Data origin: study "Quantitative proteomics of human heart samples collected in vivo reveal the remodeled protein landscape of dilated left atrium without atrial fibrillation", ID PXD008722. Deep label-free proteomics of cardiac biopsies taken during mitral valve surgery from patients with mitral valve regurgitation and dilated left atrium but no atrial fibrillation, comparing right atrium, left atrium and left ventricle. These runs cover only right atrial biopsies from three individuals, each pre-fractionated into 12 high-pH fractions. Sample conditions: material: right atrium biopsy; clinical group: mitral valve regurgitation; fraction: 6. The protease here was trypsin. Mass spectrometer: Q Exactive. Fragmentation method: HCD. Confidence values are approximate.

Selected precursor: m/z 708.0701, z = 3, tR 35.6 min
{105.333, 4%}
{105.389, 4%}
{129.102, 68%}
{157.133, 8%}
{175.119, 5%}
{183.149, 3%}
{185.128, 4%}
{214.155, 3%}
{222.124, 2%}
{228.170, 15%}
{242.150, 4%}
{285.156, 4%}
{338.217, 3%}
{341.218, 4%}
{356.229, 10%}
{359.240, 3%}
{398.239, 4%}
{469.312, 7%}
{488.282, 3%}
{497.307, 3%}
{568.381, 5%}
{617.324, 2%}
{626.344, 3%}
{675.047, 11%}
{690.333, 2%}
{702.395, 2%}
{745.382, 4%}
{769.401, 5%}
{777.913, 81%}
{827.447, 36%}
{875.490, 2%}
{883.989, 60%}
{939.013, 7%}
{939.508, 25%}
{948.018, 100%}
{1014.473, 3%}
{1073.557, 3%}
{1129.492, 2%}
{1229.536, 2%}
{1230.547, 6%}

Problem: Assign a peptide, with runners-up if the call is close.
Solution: VKQLVPIRDQSLQEELAR
Match probability: 99%

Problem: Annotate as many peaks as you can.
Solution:
m/z 948.018: y16 2+
m/z 777.913: y13 2+
m/z 883.989: y15 2+
m/z 827.447: y14 2+
m/z 939.508: y16-NH3 2+
m/z 228.170: b2
m/z 675.047: y17 3+
m/z 356.229: b3
m/z 157.133: internal-LA-CO
m/z 469.312: b4
m/z 769.401: y13-NH3 2+
m/z 568.381: b5
m/z 175.119: y1
m/z 242.150: internal-QL
m/z 341.218: internal-QLV
m/z 745.382: y6
m/z 185.128: internal-LA
m/z 1073.557: y9
m/z 488.282: y4
m/z 214.155: internal-QL-CO
m/z 359.240: y3
m/z 338.217: b3-H2O
m/z 617.324: y5
m/z 702.395: p-NH3 3+